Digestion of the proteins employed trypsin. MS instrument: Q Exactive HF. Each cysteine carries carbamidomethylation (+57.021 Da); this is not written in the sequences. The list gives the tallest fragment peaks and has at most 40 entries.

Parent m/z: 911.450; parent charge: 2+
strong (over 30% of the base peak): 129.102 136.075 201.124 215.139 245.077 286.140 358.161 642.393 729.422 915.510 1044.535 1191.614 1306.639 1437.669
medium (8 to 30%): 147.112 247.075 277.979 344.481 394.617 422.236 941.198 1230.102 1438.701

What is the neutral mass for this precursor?
1820.885 Da, which is the difference m/z − 1.00728 multiplied by 2.

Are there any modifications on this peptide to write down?
No, nothing to report.

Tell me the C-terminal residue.
R (arginine).

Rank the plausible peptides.
IDGVMDFEWSPATVVR
Assignment confidence: firm, 99%

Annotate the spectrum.
y12 = 1437.669, y8 = 915.510, y10 = 1191.614, y9 = 1044.535, y6 = 642.393, b3 = 286.140, y7 = 729.422, a2 = 201.124, y11 = 1306.639, int(MD) = 247.075

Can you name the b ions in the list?
b3.

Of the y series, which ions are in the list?
y6, y7, y8, y9, y10, y11 and y12.

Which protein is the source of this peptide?
Eukaryotic translation initiation factor 3 subunit B (PRT1, A0A1L9UT52), residues 348 to 363.

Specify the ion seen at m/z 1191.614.
m/z 1191.614: y10, the last 10 residues (FEWSPATVVR), charge 1+.